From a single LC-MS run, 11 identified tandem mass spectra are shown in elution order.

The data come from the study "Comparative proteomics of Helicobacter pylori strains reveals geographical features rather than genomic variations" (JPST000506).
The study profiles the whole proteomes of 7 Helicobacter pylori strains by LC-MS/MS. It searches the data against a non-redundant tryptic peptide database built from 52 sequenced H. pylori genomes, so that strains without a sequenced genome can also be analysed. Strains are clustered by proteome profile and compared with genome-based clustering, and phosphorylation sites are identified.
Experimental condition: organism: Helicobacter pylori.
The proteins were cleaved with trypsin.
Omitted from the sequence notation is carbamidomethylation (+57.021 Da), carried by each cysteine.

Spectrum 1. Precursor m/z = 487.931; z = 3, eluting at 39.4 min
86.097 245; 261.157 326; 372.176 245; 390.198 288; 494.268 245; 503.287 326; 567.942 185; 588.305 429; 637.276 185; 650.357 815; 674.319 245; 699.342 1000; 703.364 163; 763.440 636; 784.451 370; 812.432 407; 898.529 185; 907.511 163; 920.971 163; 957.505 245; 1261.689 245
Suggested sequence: ERVEGQLFLENK
P(correct): 90%
Intensity explained: 57%
Protein: Trigger factor (tig, P56420)
Protein positions: 274-285
Neutral mass: 1460.771 Da
Explained peaks: 261.157 -> y2 | 390.198 -> y3 | 503.287 -> y4 | 650.357 -> y5 | 763.440 -> y6 | 699.342 -> b6 | 812.432 -> b7 | 86.097 -> L/I immonium

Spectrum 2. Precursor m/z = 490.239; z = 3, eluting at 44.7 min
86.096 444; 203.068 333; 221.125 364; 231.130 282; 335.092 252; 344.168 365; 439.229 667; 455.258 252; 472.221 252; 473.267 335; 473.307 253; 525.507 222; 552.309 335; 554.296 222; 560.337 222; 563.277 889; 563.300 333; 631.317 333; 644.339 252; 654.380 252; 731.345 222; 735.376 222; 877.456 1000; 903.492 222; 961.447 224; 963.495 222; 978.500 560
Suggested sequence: DDIFTSTHIYEK
P(correct): 90%
Intensity explained: 35%
Protein: Bifunctional DNA-directed RNA polymerase subunit beta-beta' (rpoBC, O25806)
Protein positions: 835-846
Neutral mass: 1467.695 Da
Explained peaks: 552.309 -> y4 | 877.456 -> y7 | 439.229 -> y7++ | 978.500 -> y8 | 203.068 -> a2 | 86.096 -> L/I immonium

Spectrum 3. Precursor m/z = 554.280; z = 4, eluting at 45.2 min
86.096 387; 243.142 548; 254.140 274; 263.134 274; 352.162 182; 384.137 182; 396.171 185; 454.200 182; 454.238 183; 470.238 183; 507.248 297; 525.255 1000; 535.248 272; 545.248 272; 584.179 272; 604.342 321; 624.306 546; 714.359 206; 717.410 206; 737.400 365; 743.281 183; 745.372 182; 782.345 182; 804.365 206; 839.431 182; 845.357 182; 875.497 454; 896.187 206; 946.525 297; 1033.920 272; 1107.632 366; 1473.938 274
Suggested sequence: HTTNAVICDGAGAASALETGVAK
P(correct): 90%
Intensity explained: 43%
Protein: Fumarate reductase flavoprotein subunit (frdA, O06913)
Protein positions: 225-247
Neutral mass: 2213.091 Da
Explained peaks: 604.342 -> y6 | 717.410 -> y7 | 875.497 -> y9 | 946.525 -> y10 | 454.200 -> b4 | 525.255 -> b5 | 624.306 -> b6 | 737.400 -> b7 | 535.248 -> b10++ | 86.096 -> L/I immonium

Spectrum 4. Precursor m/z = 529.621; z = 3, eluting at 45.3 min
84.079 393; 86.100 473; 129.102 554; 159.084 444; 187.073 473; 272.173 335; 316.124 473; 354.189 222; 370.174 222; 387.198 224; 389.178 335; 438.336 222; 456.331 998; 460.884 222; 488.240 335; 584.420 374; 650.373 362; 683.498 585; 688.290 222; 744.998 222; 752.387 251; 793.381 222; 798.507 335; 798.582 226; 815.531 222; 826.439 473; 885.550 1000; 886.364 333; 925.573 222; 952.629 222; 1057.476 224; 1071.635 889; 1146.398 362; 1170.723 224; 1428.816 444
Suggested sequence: TGEEVWSDVKPIVK
P(correct): 90%
Intensity explained: 49%
Neutral mass: 1585.841 Da
Explained peaks: 456.331 -> y4 | 584.420 -> y5 | 683.498 -> y6 | 798.507 -> y7 | 885.550 -> y8 | 1071.635 -> y9 | 1170.723 -> y10 | 650.373 -> y11++ | 1428.816 -> y12 | 129.102 -> y1-H2O | 886.364 -> b8-H2O | 86.100 -> L/I immonium

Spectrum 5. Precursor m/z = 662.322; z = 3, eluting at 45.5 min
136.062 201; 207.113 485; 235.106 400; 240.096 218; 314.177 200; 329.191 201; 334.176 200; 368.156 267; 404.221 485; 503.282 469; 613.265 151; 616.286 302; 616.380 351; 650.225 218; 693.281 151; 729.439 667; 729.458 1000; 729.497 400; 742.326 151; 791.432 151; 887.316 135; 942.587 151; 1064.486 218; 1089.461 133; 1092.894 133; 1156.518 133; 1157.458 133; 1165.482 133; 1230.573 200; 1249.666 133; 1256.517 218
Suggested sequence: AYVESGM(+15.99)CENVLIVGAEK
P(correct): 90%
Intensity explained: 39%
Neutral mass: 1983.944 Da
Explained peaks: 404.221 -> y4 | 503.282 -> y5 | 729.458 -> y7 | 235.106 -> b2 | 334.176 -> b3 | 1256.517 -> b11 | 207.113 -> a2

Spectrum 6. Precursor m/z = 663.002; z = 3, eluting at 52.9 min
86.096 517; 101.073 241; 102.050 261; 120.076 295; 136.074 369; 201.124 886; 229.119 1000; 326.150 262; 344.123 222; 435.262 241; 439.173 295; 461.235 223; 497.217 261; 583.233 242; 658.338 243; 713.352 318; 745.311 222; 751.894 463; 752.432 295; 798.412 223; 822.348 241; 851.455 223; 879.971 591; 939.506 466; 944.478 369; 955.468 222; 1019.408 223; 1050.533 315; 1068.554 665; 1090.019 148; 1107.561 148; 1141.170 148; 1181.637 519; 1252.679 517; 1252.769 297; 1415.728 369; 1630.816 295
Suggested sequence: VEGAQSYALELIDHDAQK
P(correct): 90%
Intensity explained: 54%
Neutral mass: 1985.984 Da
Explained peaks: 461.235 -> y4 | 939.506 -> y8 | 1068.554 -> y9 | 1181.637 -> y10 | 1252.679 -> y11 | 1415.728 -> y12 | 751.894 -> y13++ | 1630.816 -> y14 | 944.478 -> y17++ | 229.119 -> b2 | 1050.533 -> y9-H2O | 201.124 -> a2 | 86.096 -> L/I immonium | 136.074 -> Y immonium

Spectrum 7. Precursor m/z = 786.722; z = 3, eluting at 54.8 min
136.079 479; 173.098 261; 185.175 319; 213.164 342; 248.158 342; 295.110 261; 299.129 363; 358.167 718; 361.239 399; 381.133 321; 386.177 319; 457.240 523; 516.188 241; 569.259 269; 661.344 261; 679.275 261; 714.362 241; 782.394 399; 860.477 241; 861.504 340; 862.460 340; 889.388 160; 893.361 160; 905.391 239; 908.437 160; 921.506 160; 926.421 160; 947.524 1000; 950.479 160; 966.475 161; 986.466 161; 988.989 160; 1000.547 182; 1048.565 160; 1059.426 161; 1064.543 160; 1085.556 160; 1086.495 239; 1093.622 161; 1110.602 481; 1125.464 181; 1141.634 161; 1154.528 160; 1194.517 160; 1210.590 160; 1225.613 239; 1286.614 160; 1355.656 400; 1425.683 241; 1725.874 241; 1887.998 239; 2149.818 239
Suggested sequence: VLEDISFEAEDYSGQNVTITK
P(correct): 90%
Intensity explained: 21%
Protein: ATP-dependent protease ATPase subunit HslU (hslU, O25254)
Protein positions: 402-422
Neutral mass: 2357.144 Da
Explained peaks: 248.158 -> y2 | 361.239 -> y3 | 860.477 -> y8 | 947.524 -> y9 | 1225.613 -> y11 | 1425.683 -> y13 | 213.164 -> b2 | 986.466 -> b9-H2O

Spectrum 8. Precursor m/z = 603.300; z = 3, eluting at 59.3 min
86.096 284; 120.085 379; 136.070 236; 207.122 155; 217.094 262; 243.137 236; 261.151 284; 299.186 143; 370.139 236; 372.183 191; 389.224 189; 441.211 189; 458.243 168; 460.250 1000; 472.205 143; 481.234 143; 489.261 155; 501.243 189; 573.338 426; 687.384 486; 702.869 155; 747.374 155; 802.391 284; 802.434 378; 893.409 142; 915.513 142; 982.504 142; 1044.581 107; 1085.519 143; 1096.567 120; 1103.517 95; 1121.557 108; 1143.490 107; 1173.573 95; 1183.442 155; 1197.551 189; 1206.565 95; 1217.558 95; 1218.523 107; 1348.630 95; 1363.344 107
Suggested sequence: FSASLEEELDNIAQNK
P(correct): 90%
Intensity explained: 45%
Protein: DNA topoisomerase 1 (topA, P55991)
Protein positions: 519-534
Neutral mass: 1806.878 Da
Explained peaks: 261.151 -> y2 | 460.250 -> y4 | 573.338 -> y5 | 687.384 -> y6 | 802.391 -> y7 | 458.243 -> y8++ | 1173.573 -> y10 | 1348.630 -> b12 | 372.183 -> y3-NH3 | 217.094 -> b2-H2O | 1218.523 -> b11-NH3 | 472.205 -> internal ELDN | 86.096 -> L/I immonium

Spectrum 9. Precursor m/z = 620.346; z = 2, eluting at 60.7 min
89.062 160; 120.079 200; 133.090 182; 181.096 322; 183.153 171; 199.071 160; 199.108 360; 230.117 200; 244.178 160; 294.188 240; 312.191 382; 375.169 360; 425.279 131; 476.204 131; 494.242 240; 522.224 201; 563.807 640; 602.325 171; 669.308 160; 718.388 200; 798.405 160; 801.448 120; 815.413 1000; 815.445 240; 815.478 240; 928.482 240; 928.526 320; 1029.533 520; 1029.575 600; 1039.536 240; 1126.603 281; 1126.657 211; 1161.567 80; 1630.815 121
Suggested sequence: IPTLPNYFFK
P(correct): 90%
Intensity explained: 47%
Neutral mass: 1238.677 Da
Explained peaks: 294.188 -> y2 | 815.413 -> y6 | 928.482 -> y7 | 1029.533 -> y8 | 1126.603 -> y9 | 563.807 -> y9++ | 312.191 -> b3 | 425.279 -> b4 | 183.153 -> a2 | 375.169 -> internal PNY | 669.308 -> internal PNYFF | 120.079 -> F immonium

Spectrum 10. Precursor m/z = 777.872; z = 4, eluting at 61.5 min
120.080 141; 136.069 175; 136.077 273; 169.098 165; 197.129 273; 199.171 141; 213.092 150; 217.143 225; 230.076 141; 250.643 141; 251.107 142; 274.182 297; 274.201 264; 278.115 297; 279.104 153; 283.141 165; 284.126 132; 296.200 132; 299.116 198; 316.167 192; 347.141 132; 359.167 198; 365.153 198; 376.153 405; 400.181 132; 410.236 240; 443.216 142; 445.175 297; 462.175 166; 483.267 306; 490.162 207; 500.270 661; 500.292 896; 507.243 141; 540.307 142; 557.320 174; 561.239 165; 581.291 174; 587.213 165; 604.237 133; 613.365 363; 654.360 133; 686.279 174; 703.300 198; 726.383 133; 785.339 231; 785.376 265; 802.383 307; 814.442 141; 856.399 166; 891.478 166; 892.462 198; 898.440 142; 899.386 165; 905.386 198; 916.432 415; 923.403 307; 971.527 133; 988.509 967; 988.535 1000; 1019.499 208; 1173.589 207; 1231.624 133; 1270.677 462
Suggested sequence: GGDYNPVVNPFAYNSNEPANPDYIPEVR
P(correct): 90%
Intensity explained: 40%
Neutral mass: 3107.459 Da
Explained peaks: 500.292 -> y4 | 250.643 -> y4++ | 613.365 -> y5 | 988.509 -> y8 | 1173.589 -> y10 | 230.076 -> b3 | 604.237 -> b6 | 703.300 -> b7 | 802.383 -> b8 | 916.432 -> b9 | 490.162 -> b5-NH3 | 587.213 -> b6-NH3 | 686.279 -> b7-NH3 | 785.339 -> b8-NH3 | 899.386 -> b9-NH3 | 283.141 -> internal PAN | 316.167 -> internal PFA | 376.153 -> internal PDY | 410.236 -> internal NPVV | 654.360 -> internal PVVNPF | 120.080 -> F immonium | 136.077 -> Y immonium

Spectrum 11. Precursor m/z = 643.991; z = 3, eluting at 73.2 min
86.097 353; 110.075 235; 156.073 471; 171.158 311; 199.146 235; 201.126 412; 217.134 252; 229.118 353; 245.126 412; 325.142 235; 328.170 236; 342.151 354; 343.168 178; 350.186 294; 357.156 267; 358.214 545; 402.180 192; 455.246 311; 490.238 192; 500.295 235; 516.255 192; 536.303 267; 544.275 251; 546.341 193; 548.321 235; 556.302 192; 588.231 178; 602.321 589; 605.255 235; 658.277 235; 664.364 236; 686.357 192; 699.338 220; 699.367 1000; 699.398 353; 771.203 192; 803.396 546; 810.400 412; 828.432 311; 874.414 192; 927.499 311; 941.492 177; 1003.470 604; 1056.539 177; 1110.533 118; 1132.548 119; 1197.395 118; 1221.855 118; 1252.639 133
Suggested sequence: VVFDLNDAEVEPFLWH
P(correct): 90%
Intensity explained: 36%
Neutral mass: 1928.951 Da
Explained peaks: 342.151 -> y2 | 455.246 -> y3 | 699.367 -> y5 | 350.186 -> y5++ | 199.146 -> b2 | 803.396 -> b7 | 874.414 -> b8 | 1003.470 -> b9 | 810.400 -> y6-H2O | 556.302 -> b5-H2O | 358.214 -> internal PFL | 86.097 -> L/I immonium